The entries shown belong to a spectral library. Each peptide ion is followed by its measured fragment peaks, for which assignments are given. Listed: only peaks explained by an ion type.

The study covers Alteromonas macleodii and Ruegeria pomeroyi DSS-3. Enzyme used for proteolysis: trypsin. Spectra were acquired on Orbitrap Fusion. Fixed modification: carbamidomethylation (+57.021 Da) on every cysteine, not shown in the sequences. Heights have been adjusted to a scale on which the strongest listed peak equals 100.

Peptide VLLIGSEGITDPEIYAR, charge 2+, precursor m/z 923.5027
171.112 3 internal IG
175.119 10 y(1)
185.165 23 a(2)
199.180 10 internal LL-CO
213.160 59 b(2)
227.102 4 internal PE
227.175 8 internal LL
246.156 4 y(2)
274.102 3 internal GSE
284.197 4 internal LIG
326.243 41 b(3)
409.218 9 y(3)
522.304 8 y(4)
731.375 4 y(6)-NH3
748.397 100 y(6)
863.423 9 y(7)
964.471 26 y(8)
1077.555 7 y(9)
1134.578 27 y(10)
1263.620 9 y(11)
1350.654 14 y(12)
1389.659 4 y(13)-H2O
1407.673 50 y(13)
1520.757 11 y(14)
Certainty: 99%

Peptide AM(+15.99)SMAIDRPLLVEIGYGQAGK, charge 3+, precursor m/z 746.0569
155.082 44 b(2)-CH4SO
186.087 24 internal GQ
204.134 50 y(2)
219.080 93 b(2)
275.171 56 y(3)
288.101 41 b(3)-H2O
306.112 50 b(3)
460.251 55 y(5)
623.316 27 y(6)
680.335 84 y(7)
793.418 47 y(8)
864.989 29 y(16)²⁺
900.506 56 y(17)²⁺
922.464 49 y(9)
1009.542 100 y(19)²⁺
1021.531 27 y(10)
Certainty: 99%